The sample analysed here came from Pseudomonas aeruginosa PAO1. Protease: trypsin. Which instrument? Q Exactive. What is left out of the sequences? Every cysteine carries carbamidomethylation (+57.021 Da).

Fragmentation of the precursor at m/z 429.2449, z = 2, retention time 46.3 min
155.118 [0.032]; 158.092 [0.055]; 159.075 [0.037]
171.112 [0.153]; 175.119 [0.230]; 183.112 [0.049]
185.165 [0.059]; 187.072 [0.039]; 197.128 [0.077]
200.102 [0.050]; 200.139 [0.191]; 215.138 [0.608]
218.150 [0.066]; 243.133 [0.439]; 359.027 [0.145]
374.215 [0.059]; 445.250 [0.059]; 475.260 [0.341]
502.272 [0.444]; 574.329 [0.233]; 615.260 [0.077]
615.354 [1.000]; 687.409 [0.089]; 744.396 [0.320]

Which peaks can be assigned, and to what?
* 615.354 = y6
* 215.138 = a2
* 502.272 = y5
* 243.133 = b2
* 744.396 = y7
* 175.119 = y1
* 171.112 = internal-LG
* 374.215 = y3
* 445.250 = y4
* 158.092 = y1-NH3
* 200.102 = internal-AQ

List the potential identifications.
LELGAQAR
Reliability: 99%